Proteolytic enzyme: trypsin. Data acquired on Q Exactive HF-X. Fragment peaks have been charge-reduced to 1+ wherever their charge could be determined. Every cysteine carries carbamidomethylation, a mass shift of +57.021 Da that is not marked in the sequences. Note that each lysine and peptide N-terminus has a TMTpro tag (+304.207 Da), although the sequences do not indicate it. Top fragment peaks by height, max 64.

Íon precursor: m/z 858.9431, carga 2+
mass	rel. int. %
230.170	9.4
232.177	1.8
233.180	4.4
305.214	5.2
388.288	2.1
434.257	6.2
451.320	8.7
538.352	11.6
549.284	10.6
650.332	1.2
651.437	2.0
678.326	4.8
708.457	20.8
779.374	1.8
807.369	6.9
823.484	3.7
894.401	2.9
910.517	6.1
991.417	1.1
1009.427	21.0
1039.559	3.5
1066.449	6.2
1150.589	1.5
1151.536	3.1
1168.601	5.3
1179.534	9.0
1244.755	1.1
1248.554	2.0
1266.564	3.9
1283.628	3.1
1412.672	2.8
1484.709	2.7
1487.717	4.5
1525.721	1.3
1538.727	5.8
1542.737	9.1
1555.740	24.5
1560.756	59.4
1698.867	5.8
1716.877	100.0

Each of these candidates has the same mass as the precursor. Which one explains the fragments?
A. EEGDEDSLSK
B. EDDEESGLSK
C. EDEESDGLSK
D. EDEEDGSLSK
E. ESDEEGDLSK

Answer: C
Matching the b and y ions to the spectrum gives 9 for A, 12 for B, 18 for C, 14 for D and 10 for E.

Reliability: 0.99
Fragment ions: y1 = 451.320, y2 = 538.352, y3 = 651.437, y4 = 708.457, y5 = 823.484, y6 = 910.517, y7 = 1039.559, y8 = 1168.601, y9 = 1283.628, b1 = 434.257, b2 = 549.284, b3 = 678.326, b4 = 807.369, b5 = 894.401, b6 = 1009.427, b7 = 1066.449, b8 = 1179.534, b9 = 1266.564, y8-H2O = 1150.589, b6-H2O = 991.417, b9-H2O = 1248.554, a3 = 650.332, a4 = 779.374, a8 = 1151.536, precursor = 1716.877, whole tag = 305.214